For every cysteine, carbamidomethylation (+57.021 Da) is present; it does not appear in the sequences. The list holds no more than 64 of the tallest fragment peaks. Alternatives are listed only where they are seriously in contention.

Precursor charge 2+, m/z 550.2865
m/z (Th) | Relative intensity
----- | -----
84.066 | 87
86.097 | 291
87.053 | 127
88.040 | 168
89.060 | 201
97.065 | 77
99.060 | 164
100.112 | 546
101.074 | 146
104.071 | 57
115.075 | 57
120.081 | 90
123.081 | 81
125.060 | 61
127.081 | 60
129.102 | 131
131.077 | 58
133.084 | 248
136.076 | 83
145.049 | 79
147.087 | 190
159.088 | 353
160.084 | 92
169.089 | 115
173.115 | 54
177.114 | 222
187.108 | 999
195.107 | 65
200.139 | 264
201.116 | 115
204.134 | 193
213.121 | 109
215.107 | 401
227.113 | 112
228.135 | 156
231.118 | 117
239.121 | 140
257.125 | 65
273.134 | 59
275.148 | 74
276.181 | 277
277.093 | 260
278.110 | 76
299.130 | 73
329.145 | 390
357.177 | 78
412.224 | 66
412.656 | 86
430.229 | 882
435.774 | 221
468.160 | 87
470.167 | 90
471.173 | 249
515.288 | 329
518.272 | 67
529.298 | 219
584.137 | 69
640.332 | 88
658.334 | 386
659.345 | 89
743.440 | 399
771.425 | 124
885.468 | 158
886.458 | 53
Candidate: DVNIEVPEGK, probability 0.99
Modified residues: none | Molecular formula: C47H78N12O18 | Matched intensity: 33% | Backbone bonds with an ion: 5 of 9 | From protein: AHNAK nucleoprotein (Ahnak, E9Q616) | Position in protein: 4210-4219 | Species: Mus musculus | Observed mass: 1098.558 Da | Specificity: one end was not made by the enzyme
Explained peaks:
86.10,imm(L/I)
88.04,a1
129.10,y1-H2O
187.11,a2
204.13,y2
329.15,b3
357.18,internal-NIE
412.22,y4-H2O
430.23,y4
529.30,y5
640.33,y6-H2O
771.43,y7
885.47,y8

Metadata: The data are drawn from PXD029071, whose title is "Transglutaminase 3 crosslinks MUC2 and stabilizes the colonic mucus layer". Sample: Mus musculus. Sample details: strain: C57BL/6N; material: colonic mucus, MUC2 gel band; genotype: wild type. The digesting enzyme was trypsin. Instrument = Q Exactive HF.